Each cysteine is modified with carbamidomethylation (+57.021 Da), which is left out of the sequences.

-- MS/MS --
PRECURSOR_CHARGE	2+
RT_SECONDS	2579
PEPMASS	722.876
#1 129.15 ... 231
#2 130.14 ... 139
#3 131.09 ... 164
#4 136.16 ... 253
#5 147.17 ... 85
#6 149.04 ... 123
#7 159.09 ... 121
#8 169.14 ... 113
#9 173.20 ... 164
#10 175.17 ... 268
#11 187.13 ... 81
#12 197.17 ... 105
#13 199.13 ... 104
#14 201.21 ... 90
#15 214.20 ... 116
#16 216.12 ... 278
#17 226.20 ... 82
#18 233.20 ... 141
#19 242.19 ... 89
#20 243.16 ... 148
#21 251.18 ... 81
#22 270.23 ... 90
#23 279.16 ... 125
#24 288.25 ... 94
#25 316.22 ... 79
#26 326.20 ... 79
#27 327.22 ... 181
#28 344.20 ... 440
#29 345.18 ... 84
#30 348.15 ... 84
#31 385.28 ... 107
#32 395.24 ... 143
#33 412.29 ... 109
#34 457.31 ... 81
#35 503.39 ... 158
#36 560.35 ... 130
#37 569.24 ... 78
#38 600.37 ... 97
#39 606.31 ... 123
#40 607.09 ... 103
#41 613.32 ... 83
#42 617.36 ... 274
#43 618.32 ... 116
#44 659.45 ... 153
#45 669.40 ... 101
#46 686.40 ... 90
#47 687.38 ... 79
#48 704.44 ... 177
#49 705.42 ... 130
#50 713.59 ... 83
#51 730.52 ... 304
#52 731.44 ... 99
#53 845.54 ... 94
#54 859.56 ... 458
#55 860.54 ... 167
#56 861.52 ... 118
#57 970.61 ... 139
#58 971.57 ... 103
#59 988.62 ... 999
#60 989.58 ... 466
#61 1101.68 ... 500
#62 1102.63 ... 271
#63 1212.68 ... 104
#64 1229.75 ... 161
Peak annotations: y1 at 175.17; y2 at 288.25; y4 at 503.39; y5 at 617.36; y6 at 730.52; y7 at 859.56; y8 at 988.62; y9 at 1101.68; y10 at 1229.75; b2 at 216.12; b3 at 344.20; b4 at 457.31; y2-H2O at 270.23; y5-NH3 at 600.37; y8-H2O at 970.61; y10-NH3 at 1212.68; b2-NH3 at 199.13; b3-H2O at 326.20; b3-NH3 at 327.22; b5-NH3 at 569.24; a3 at 316.22; y5 13C at 618.32; y6 13C at 731.44; y7 13C at 860.54; y8 13C at 989.58; y9 13C at 1102.63
Peptide candidates:
1. TNQIEELNSQLR - high, 99%
Modifications: none | Chemical formula: C59H101N19O23 | Calculated monoisotopic mass: 1443.7318 Da | Intensity explained: 57% | Bond coverage: 9 of 11 | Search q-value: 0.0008 | Protein match: Flagellar attachment zone protein 1 conserved domain-containing protein (Tb07.28B13.760, Q57WE8) | Species: Trypanosoma brucei | Residues the ladder does not order: T1-N2, S9-Q10

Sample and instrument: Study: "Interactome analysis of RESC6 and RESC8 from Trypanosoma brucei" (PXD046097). Sample: Trypanosoma brucei. The sample: strain: procyclic form 29-13; material: mitochondrial extract; extract: streptavidin pulldown of biotinylated proteins; genotype: RESC8-TurboID, RESC14 RNAi. Protein digestion was performed with trypsin. Run on Orbitrap Fusion Lumos, fragmented with HCD. MS2 resolution: low (0.5 m/z tolerance).